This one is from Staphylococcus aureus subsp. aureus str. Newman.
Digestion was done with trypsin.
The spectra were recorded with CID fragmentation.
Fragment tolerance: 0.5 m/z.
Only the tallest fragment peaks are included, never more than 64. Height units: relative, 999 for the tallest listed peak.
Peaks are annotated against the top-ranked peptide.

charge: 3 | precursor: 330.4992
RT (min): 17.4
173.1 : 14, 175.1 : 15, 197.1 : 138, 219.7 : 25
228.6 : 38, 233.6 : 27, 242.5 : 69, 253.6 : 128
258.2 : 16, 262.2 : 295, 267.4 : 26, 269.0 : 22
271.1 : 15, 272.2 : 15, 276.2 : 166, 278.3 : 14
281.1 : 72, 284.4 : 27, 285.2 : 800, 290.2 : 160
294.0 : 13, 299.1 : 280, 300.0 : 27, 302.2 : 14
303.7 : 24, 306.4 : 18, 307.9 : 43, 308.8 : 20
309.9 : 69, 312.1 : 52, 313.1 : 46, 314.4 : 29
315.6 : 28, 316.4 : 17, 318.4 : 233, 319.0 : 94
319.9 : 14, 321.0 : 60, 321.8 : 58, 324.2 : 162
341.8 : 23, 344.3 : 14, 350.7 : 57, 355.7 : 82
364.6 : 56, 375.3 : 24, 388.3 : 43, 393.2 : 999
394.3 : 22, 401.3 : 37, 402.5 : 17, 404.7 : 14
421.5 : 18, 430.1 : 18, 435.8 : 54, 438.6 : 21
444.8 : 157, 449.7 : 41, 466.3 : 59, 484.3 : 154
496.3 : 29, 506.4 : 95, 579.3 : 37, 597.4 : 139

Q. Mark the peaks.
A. 262.2 is y2 +SR, 393.2 is y3 +M, 197.1 is y3++, 506.4 is y4 +I, 253.6 is y4++, 401.3 is y7++ +HSA, 444.8 is y8++ +S, 484.3 is b5, 597.4 is b6 +I, 299.1 is b6++, 375.3 is y3-H2O, 355.7 is b7-H2O++, 394.3 is y3 isotope

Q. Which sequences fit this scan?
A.
#1 TSHSAIMSR - almost certain

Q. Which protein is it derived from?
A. Phosphoenolpyruvate-protein phosphotransferase (ptsI, P51183), residues 189 to 197; it is shared, with other genes numbering 4.